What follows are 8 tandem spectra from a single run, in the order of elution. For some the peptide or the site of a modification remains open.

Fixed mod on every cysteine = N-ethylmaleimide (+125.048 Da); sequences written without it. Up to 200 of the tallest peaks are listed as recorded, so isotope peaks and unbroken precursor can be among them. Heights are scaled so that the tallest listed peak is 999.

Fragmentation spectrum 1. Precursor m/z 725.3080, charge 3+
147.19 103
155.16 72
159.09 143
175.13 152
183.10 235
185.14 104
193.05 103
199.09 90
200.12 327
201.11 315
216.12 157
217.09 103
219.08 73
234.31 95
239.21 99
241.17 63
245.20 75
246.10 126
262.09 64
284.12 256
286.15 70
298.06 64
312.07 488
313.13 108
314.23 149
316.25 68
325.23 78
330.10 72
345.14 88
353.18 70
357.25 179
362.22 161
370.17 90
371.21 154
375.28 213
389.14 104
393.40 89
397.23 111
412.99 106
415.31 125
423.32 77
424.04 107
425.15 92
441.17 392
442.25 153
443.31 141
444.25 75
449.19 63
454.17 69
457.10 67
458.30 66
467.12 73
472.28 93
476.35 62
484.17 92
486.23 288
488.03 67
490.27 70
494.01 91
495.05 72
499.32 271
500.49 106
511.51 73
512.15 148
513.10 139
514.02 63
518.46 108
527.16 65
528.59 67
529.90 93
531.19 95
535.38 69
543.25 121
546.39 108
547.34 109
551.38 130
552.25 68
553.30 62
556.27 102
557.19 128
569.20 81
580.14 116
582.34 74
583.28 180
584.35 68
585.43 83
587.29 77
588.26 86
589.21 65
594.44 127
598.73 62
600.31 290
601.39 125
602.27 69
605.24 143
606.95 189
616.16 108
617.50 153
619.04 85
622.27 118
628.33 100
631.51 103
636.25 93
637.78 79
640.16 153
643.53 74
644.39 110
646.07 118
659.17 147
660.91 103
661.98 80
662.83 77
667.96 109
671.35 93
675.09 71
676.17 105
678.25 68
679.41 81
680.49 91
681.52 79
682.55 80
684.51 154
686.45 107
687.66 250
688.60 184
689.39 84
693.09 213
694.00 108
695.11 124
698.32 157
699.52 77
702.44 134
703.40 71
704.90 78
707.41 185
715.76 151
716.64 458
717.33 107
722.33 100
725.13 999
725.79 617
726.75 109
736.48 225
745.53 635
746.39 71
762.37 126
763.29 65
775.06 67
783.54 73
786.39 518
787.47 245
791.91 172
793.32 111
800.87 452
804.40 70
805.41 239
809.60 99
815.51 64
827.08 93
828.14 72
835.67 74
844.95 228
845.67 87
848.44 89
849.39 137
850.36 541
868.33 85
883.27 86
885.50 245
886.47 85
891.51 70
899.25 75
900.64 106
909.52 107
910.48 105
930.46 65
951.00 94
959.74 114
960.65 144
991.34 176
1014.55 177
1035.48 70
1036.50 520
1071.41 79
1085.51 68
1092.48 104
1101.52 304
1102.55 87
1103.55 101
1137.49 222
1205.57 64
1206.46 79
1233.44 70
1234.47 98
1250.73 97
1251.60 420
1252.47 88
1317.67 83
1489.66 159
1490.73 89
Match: CQEAQN(deam)GSESEVWTHQSK
Assignment confidence: 0.90
Other contenders: nothing close
Modifications: deamidation on N6
Error: +0.2 ppm
Taxon: Homo sapiens
Order not shown by the fragments: C1-Q2, S8-E9, Q16-S17
Assigned peaks: y1 (147.19) | y3 (362.22) | y4 (499.32) | y5 (600.31) | y6 (786.39) | y7 (885.50) | y8 (1014.55) | y9 (1101.52) | y9++ (551.38) | y11 (1317.67) | y12++ (687.66) | y13 (1489.66) | y13++ (745.53) | y14++ (809.60) | y15++ (844.95) | y16++ (909.52) | b3 (486.23) | b4 (557.19) | y2-H2O (216.12) | y5-H2O (582.34) | immonium W (159.09) | y4 isotope (500.49) | y5 isotope (601.39) | y6 isotope (787.47) | y7 isotope (886.47) | y9 isotope (1102.55) | y13 isotope (1490.73)

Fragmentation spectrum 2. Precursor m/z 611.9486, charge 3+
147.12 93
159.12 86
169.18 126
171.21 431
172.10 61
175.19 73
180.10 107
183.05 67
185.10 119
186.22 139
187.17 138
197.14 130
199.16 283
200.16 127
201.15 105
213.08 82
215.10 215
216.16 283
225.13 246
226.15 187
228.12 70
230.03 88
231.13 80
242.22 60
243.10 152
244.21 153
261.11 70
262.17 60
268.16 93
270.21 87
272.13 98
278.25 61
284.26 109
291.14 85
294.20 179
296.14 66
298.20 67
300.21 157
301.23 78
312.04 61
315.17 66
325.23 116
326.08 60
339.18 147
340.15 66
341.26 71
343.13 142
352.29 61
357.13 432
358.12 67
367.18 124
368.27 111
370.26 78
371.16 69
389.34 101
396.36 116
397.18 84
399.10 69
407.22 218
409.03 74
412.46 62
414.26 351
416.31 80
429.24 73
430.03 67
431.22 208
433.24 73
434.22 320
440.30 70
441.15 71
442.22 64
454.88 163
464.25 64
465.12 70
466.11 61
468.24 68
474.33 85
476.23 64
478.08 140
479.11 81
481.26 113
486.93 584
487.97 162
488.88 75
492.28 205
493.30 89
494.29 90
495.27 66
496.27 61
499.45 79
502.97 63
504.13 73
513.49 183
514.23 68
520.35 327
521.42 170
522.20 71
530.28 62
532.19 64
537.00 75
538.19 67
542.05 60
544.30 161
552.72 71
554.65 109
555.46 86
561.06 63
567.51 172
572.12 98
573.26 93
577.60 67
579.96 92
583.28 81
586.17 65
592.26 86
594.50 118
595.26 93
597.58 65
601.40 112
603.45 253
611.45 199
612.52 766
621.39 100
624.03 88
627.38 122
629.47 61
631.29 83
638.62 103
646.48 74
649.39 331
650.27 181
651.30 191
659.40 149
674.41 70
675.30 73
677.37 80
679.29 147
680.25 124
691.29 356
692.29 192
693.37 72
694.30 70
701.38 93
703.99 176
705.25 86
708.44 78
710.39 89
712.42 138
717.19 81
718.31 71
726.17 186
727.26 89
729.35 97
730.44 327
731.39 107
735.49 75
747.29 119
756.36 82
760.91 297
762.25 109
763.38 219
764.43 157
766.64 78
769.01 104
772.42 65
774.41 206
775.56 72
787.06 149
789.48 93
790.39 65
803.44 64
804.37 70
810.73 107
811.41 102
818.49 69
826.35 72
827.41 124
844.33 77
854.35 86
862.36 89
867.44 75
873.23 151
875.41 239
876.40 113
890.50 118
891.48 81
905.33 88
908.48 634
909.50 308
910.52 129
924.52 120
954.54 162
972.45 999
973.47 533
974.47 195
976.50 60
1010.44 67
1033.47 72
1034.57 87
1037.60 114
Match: (ac)-ISGGYENVPTDDIHM(ox)K
Assignment confidence: 0.90
Other contenders: nothing close
Modifications: acetylation on the N-terminus and oxidation on M15
Error: -0.6 ppm
Order not shown by the fragments: I1-S2
Assigned peaks: y1 (147.12) | y2 (294.20) | y3 (431.22) | y4 (544.30) | y5 (659.40) | y6 (774.41) | y7 (875.41) | y8 (972.45) | y8++ (486.93) | b2 (243.10) | b3 (300.21) | b4 (357.13) | b5 (520.35) | b6 (649.39) | b7 (763.38) | b8 (862.36) | y3-NH3 (414.26) | y6-H2O (756.36) | b2-H2O (225.13) | b4-H2O (339.18) | b6-H2O (631.29) | b4 isotope (358.12) | b6 isotope (650.27) | y6 isotope (775.56) | y7 isotope (876.40) | y8 isotope (973.47)

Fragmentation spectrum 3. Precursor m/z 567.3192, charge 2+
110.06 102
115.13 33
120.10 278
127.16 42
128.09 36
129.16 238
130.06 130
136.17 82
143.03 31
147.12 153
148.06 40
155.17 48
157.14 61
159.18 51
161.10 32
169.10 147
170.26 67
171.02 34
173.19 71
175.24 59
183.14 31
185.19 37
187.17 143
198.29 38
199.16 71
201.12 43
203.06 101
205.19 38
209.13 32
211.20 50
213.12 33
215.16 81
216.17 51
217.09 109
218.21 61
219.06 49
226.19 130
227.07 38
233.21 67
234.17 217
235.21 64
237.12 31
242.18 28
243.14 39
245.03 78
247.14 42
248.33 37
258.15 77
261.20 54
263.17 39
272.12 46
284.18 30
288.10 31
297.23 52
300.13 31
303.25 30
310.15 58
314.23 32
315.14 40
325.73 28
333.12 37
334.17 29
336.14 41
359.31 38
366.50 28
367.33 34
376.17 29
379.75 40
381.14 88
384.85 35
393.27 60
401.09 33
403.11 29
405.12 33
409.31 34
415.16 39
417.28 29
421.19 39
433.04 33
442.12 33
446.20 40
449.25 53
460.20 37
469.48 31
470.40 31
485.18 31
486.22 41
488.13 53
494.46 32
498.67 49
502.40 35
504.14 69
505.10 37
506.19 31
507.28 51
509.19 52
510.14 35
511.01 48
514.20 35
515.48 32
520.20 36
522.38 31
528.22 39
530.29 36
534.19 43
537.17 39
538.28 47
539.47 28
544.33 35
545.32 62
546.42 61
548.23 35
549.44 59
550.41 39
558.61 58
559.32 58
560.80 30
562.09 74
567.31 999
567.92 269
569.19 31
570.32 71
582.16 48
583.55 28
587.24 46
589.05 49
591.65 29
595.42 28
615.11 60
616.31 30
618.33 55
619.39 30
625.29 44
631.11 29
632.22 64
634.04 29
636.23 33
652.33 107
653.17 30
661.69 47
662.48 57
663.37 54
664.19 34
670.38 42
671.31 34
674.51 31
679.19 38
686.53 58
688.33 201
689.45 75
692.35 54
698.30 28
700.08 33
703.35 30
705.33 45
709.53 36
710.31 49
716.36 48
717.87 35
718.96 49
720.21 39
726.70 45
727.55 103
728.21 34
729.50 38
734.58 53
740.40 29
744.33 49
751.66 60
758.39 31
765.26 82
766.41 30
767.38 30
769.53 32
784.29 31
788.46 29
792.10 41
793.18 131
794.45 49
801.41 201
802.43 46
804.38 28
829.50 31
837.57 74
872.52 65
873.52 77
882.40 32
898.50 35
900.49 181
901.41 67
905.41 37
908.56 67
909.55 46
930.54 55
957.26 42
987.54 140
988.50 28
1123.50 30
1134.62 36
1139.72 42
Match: (ac)-RFNIDLVSK
Assignment confidence: 0.60
Other contenders: nothing close
Assigned peaks: y1 (147.12) | y2 (234.17) | y3 (333.12) | y4 (446.20) | y6 (674.51) | y7 (788.46) | b1 (199.16) | b3 (460.20) | b5 (688.33) | b6 (801.41) | b7 (900.49) | b8 (987.54) | y1-H2O (129.16) | y2-NH3 (217.09) | b5-H2O (670.38) | immonium F (120.10) | b5 isotope (689.45) | b6 isotope (802.43) | b7 isotope (901.41) | b8 isotope (988.50)

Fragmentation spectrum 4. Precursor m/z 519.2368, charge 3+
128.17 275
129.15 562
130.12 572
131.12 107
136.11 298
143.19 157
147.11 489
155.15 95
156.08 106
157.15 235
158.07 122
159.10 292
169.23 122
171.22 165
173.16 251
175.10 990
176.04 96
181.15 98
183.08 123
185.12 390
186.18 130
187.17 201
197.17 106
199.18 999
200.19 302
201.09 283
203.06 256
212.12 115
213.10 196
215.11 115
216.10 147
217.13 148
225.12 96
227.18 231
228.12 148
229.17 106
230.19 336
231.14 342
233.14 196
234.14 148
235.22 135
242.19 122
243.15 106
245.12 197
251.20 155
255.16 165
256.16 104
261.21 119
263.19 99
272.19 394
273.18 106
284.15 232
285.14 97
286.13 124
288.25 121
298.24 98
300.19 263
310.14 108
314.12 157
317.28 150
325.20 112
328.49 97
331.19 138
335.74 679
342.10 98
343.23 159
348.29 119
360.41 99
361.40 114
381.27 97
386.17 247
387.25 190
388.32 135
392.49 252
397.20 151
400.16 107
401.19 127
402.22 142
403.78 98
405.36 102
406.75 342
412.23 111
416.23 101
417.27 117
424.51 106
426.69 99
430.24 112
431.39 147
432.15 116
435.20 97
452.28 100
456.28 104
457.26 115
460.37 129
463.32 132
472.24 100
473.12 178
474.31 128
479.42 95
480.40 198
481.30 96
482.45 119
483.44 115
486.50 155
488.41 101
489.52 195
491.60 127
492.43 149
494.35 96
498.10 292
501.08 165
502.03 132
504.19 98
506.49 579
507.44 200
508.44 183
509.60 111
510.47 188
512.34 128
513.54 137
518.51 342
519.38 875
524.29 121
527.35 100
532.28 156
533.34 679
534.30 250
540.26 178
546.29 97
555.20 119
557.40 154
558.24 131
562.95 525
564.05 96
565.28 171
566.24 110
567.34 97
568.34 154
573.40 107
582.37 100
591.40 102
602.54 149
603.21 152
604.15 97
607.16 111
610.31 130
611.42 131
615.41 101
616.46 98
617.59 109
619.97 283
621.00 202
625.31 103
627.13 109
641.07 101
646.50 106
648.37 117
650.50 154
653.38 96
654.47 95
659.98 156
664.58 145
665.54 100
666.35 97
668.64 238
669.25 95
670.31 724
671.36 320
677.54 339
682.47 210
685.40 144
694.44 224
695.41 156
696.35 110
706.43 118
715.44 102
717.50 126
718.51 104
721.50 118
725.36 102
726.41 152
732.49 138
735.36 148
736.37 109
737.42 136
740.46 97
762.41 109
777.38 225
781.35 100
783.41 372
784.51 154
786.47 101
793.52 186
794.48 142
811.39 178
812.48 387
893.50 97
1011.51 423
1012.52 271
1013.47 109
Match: DSN(deam)NLCLHFNPR
Assignment confidence: 0.50
Other contenders: DSNN(deam)LCLHFNPR (0.45)
Assigned peaks (best match): y1 (175.10) | y2 (272.19) | y3 (386.17) | y4 (533.34) | y5 (670.31) | y5++ (335.74) | y6 (783.41) | y7 (1011.51) | y7++ (506.49) | y8++ (562.95) | y9++ (619.97) | y10++ (677.54) | b2 (203.06) | b8++ (512.34) | y4 isotope (534.30) | y5 isotope (671.36) | y6 isotope (784.51) | y7 isotope (1012.52)

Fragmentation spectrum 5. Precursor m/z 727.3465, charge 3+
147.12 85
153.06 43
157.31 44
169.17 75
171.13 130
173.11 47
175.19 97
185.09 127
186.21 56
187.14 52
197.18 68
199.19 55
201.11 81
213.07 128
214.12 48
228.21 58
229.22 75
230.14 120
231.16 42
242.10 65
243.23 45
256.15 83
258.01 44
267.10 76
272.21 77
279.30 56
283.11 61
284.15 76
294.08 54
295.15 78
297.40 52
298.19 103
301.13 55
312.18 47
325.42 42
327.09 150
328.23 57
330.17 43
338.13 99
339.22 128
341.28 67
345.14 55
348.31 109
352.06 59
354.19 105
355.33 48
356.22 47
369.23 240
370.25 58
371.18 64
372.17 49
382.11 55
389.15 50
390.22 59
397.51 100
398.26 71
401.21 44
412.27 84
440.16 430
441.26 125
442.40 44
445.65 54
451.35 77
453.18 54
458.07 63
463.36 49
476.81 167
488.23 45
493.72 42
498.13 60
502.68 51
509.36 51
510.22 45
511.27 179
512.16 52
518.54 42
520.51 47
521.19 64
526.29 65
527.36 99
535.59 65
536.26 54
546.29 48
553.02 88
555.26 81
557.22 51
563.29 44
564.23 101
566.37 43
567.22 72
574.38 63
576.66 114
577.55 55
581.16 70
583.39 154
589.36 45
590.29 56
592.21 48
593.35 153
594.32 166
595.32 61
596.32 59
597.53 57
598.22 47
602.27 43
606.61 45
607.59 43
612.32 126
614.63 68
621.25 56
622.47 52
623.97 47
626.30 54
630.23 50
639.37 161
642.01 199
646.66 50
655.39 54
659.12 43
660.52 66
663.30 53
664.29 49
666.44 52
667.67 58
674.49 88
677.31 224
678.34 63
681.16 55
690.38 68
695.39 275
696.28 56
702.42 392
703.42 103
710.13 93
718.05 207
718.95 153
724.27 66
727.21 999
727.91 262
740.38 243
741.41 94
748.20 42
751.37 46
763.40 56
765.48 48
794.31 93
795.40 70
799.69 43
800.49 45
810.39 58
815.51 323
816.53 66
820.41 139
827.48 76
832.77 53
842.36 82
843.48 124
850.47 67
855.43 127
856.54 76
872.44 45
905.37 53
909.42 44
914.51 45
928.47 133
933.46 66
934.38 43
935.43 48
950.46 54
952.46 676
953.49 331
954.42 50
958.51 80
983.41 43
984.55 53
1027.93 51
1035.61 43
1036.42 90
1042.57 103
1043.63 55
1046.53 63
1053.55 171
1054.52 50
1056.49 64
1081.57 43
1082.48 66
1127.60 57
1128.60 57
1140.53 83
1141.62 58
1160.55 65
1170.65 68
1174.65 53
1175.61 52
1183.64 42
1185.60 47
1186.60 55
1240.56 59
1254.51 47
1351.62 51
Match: (+26)-IGGDAATTVNNSTPDFGFGGQK
Assignment confidence: 0.90
Other contenders: nothing close
Modifications: an acetaldehyde adduct on the N-terminus
Error: -0.2 ppm
Taxon: Homo sapiens
Order not shown by the fragments: I1-G2, G3-D4, T8-N10, G19-Q21
Assigned peaks: y1 (147.12) | y4 (389.15) | y5 (536.26) | y6 (593.35) | y7 (740.38) | y8 (855.43) | y9 (952.46) | y10 (1053.55) | y11 (1140.53) | y12 (1254.51) | b2 (197.18) | b4 (369.23) | b5 (440.16) | b6 (511.27) | b7 (612.32) | b12 (1127.60) | b14++ (663.30) | y9-NH3 (935.43) | b7-H2O (594.32) | b8-H2O (695.39) | b10-NH3 (909.42) | a2 (169.17) | b4 isotope (370.25) | b5 isotope (441.26) | b6 isotope (512.16) | b7-H2O isotope (595.32) | b8-H2O isotope (696.28) | y7 isotope (741.41) | y8 isotope (856.54) | y10 isotope (1054.52) | y11 isotope (1141.62)

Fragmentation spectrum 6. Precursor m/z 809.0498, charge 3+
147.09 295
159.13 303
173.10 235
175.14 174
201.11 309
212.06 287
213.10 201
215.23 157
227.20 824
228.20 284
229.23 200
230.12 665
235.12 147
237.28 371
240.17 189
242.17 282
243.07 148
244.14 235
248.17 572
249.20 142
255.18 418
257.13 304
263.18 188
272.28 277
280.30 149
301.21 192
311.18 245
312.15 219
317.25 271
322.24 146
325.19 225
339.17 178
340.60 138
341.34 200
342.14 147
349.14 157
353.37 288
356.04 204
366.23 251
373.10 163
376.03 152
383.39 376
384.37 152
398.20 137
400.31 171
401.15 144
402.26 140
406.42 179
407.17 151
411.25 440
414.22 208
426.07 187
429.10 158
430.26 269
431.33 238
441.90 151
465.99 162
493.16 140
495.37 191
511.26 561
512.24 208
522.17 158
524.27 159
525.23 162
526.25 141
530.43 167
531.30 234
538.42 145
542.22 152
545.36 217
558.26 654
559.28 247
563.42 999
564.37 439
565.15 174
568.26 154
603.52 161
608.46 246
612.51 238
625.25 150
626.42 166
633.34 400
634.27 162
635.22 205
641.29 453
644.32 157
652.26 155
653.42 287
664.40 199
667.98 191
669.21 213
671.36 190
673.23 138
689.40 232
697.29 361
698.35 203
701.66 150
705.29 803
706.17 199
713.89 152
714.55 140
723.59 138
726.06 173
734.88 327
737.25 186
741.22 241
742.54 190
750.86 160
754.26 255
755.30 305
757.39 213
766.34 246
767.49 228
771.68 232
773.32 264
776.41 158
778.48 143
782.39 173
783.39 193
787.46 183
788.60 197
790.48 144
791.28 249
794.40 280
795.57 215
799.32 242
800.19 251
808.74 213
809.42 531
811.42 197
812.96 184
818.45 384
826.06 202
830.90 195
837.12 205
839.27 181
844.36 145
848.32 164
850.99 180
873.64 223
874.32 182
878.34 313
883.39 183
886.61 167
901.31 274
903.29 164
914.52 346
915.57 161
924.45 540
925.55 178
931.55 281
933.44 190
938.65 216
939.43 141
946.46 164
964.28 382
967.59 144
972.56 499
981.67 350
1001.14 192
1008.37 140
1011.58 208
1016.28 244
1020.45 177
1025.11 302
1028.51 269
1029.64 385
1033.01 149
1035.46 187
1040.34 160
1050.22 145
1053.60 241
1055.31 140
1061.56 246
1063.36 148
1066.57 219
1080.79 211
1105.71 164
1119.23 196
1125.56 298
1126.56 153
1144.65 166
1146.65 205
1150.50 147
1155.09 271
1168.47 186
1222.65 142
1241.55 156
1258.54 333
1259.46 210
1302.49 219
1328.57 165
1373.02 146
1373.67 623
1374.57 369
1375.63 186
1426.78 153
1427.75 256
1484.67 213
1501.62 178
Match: (ac)-IVQQWNLQDNDDDQLFYTK
Assignment confidence: 0.60
Other contenders: (ac)-LVQQWNLQDNDDDQLFYTK (0.25)
Assigned peaks (best match): y1 (147.09) | y2 (248.17) | y3 (411.25) | y4 (558.26) | y5 (671.36) | y7 (914.52) | y8 (1029.64) | y10 (1258.54) | y11 (1373.67) | y12 (1501.62) | b2 (255.18) | b4 (511.26) | b5 (697.29) | b6 (811.42) | b7 (924.45) | b10++ (641.29) | b14++ (878.34) | y5-H2O (653.42) | y6-NH3 (782.39) | b3-NH3 (366.23) | b6-NH3 (794.40) | a2 (227.20) | immonium W (159.13) | b4 isotope (512.24) | y4 isotope (559.28) | b5 isotope (698.35) | y7 isotope (915.57) | b7 isotope (925.55) | y10 isotope (1259.46) | y11 isotope (1374.57)

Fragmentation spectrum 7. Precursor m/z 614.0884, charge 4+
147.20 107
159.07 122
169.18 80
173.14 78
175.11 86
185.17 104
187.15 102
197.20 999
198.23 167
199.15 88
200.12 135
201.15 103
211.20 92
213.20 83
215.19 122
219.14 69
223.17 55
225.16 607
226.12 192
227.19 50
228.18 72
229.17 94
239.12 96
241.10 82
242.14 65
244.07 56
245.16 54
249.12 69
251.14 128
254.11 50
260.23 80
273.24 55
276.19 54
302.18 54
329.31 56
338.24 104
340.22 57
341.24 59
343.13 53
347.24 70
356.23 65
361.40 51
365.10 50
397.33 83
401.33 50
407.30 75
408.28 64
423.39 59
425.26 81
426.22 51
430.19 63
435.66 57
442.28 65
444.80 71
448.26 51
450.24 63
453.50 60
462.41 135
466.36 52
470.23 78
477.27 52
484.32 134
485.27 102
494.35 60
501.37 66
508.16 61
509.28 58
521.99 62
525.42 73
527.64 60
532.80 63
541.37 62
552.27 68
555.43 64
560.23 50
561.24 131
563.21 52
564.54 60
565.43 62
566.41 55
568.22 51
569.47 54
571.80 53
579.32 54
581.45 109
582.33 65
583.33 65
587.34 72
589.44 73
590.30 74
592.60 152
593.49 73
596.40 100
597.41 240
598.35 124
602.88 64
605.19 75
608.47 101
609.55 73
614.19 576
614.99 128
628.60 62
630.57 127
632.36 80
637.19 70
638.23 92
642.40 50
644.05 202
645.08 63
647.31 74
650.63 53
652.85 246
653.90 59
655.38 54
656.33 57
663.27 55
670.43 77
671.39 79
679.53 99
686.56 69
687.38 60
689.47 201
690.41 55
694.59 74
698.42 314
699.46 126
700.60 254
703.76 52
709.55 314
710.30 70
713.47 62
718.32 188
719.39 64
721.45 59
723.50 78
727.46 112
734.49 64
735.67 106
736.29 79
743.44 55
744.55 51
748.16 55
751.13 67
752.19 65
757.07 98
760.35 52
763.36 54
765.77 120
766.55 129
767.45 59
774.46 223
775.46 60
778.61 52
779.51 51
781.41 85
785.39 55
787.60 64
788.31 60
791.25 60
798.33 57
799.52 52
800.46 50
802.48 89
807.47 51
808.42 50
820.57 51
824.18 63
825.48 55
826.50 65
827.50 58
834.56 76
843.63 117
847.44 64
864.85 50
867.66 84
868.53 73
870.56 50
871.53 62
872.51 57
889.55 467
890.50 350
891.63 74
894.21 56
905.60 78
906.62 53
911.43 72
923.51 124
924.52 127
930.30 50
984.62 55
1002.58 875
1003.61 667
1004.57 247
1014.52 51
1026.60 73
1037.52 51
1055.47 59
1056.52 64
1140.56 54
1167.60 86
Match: (ac)-TLHTTASNWLHLIPQTLSHLK
Assignment confidence: 0.50
Other contenders: nothing close
Assigned peaks: y1 (147.20) | y2 (260.23) | y3 (397.33) | y4 (484.32) | y5 (597.41) | y6 (698.42) | y7 (826.50) | y8 (923.51) | y8++ (462.41) | b5 (596.40) | b10 (1167.60) | b11++ (652.85) | b12++ (709.55) | b13-H2O++ (757.07) | a2 (229.17) | y11++ or b11-H2O++ (644.05) | y12++ or b12-H2O++ (700.60) | immonium W (159.07) | y5 isotope (598.35) | y6 isotope (699.46)

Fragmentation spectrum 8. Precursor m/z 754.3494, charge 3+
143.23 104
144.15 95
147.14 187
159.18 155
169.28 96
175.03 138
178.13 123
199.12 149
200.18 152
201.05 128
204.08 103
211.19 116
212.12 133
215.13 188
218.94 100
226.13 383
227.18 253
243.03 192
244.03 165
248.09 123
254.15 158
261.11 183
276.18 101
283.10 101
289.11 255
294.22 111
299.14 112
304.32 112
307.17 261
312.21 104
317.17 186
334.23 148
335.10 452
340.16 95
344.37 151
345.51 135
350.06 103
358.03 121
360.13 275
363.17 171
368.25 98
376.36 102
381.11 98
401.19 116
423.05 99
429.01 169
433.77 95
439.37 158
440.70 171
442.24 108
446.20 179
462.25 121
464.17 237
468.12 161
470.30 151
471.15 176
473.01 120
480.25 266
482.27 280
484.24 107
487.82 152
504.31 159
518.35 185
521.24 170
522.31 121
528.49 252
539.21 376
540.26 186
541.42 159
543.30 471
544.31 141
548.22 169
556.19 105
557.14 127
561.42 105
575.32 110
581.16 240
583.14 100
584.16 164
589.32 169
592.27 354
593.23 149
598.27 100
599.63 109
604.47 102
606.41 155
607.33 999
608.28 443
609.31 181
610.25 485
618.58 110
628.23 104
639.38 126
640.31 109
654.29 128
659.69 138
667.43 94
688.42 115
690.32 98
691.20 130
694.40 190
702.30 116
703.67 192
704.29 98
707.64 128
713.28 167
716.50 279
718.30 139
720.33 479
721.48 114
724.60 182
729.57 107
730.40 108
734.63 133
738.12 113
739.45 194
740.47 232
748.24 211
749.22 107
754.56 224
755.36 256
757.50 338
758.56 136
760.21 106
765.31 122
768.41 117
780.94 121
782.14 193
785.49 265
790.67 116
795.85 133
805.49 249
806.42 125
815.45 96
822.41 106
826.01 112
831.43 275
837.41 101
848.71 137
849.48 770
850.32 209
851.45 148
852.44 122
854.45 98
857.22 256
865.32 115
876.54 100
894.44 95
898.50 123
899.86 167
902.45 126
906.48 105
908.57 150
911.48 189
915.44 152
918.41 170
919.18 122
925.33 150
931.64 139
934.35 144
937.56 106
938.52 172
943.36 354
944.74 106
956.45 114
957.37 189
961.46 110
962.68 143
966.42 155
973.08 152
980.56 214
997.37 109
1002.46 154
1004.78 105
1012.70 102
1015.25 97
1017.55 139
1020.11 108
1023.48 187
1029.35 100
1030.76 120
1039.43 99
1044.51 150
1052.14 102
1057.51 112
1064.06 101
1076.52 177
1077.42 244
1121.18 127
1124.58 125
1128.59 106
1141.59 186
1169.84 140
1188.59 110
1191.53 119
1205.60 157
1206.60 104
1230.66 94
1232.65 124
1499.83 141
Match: (ac)-EYFGAFGEIENIELPM(ox)DTK
Assignment confidence: 0.85
Other contenders: nothing close
Modifications: acetylation on the N-terminus and oxidation on M16
Error: +0.8 ppm
Order not shown by the fragments: E1-Y2, F3-G4, N11-I12
Assigned peaks: y1 (147.14) | y2 (248.09) | y3 (363.17) | y5 (607.33) | y6 (720.33) | y7 (849.48) | y9 (1076.52) | y10 (1205.60) | y12++ (724.60) | b2 (335.10) | b4 (539.21) | b5 (610.25) | b6 (757.50) | b8 (943.36) | b15++ (876.54) | y7-H2O (831.43) | b3-H2O (464.17) | b4-H2O (521.24) | b5-H2O (592.27) | a2 (307.17) | y5 isotope (608.28) | y6 isotope (721.48) | b6 isotope (758.56) | y7 isotope (850.32) | y10 isotope (1206.60)

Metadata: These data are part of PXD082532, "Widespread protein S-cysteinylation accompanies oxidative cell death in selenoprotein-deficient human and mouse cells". Species listed for the study: Homo sapiens and Mus musculus. In situ TCA precipitation, lysis with NEM thiol blocking, acetone re-precipitation, in-gel trypsin digestion; C18 nanoLC 130-min gradient, Orbitrap Fusion Lumos with FAIMS (-40/-55/-70 V), DDA with HCD and ion-trap MS2. Recorded for this sample: extract: in-gel tryptic digest. The digestion used trypsin. The instrument in this experiment was Orbitrap Fusion Lumos; ions were fragmented by HCD. The fragment scans are low resolution (about ±0.5 m/z).